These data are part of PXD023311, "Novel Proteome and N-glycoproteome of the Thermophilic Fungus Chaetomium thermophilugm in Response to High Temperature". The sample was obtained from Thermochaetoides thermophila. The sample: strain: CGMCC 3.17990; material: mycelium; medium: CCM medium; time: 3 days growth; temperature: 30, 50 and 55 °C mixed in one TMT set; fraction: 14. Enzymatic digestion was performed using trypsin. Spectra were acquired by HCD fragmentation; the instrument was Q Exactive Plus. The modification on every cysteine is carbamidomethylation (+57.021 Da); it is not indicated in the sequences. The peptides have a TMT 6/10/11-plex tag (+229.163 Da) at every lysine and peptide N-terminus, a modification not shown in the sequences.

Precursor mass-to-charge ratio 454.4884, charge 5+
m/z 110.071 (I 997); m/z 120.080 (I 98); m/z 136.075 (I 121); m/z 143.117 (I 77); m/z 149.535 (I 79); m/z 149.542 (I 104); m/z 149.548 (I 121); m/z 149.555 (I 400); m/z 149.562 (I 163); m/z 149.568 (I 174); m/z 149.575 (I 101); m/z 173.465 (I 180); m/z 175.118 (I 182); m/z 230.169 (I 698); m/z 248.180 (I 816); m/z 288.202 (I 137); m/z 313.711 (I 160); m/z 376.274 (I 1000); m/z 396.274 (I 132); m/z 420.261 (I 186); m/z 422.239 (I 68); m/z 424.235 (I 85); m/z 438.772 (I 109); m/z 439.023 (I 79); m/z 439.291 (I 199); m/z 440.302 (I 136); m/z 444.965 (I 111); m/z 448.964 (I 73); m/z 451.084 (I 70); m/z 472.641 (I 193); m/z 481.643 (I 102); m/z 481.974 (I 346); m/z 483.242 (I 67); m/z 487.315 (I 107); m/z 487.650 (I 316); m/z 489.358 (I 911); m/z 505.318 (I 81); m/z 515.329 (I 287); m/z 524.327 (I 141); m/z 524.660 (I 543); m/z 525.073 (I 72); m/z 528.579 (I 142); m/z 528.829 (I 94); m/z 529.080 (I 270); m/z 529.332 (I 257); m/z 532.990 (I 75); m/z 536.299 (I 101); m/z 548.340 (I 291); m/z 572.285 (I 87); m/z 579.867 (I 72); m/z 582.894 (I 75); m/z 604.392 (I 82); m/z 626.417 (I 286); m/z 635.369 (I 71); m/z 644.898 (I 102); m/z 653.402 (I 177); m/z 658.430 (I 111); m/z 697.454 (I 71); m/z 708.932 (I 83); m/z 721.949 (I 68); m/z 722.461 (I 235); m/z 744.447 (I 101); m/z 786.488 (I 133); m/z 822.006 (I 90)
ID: KKLEEQQAHLK [98%]
Modifications: only the fixed ones
Monoisotopic mass: 2267.4137 Da
Precursor mass error: -3.5 ppm
Share of listed intensity explained: 48%
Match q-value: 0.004
Source protein: ATPase inhibitor, mitochondrial (CTHT_0054400, G0SBQ4)
Protein positions: 70-80
Organism: Chaetomium thermophilum
Residues whose order the peaks leave open: K1-E4
Identified fragments:
m/z 110.071 (I 997) Imm-H; m/z 120.080 (I 98) ?; m/z 136.075 (I 121) ?; m/z 143.117 (I 77) ?; m/z 149.535 (I 79) ?; m/z 149.542 (I 104) ?; m/z 149.548 (I 121) ?; m/z 149.555 (I 400) ?; m/z 149.562 (I 163) ?; m/z 149.568 (I 174) ?; m/z 149.575 (I 101) ?; m/z 173.465 (I 180) ?; m/z 175.118 (I 182) ?; m/z 230.169 (I 698) intact tag; m/z 248.180 (I 816) ?; m/z 288.202 (I 137) ?; m/z 313.711 (I 160) y3++; m/z 376.274 (I 1000) y1+; m/z 396.274 (I 132) b4+++; m/z 420.261 (I 186) ?; m/z 422.239 (I 68) ?; m/z 424.235 (I 85) ?; m/z 438.772 (I 109) ?; m/z 439.023 (I 79) ?; m/z 439.291 (I 199) b5+++; m/z 440.302 (I 136) ?; m/z 444.965 (I 111) ?; m/z 448.964 (I 73) ?; m/z 451.084 (I 70) precursor-NH3^5; m/z 472.641 (I 193) ?; m/z 481.643 (I 102) ?; m/z 481.974 (I 346) b6+++; m/z 483.242 (I 67) ?; m/z 487.315 (I 107) ?; m/z 487.650 (I 316) ?; m/z 489.358 (I 911) y2+; m/z 505.318 (I 81) ?; m/z 515.329 (I 287) ?; m/z 524.327 (I 141) ?; m/z 524.660 (I 543) b7+++; m/z 525.073 (I 72) ?; m/z 528.579 (I 142) ?; m/z 528.829 (I 94) ?; m/z 529.080 (I 270) ?; m/z 529.332 (I 257) ?; m/z 532.990 (I 75) ?; m/z 536.299 (I 101) ?; m/z 548.340 (I 291) b8+++; m/z 572.285 (I 87) ?; m/z 579.867 (I 72) ?; m/z 582.894 (I 75) ?; m/z 604.392 (I 82) ?; m/z 626.417 (I 286) y3+; m/z 635.369 (I 71) ?; m/z 644.898 (I 102) ?; m/z 653.402 (I 177) ?; m/z 658.430 (I 111) b5++; m/z 697.454 (I 71) y4+; m/z 708.932 (I 83) ?; m/z 721.949 (I 68) ?; m/z 722.461 (I 235) b6++; m/z 744.447 (I 101) ?; m/z 786.488 (I 133) b7++; m/z 822.006 (I 90) b8++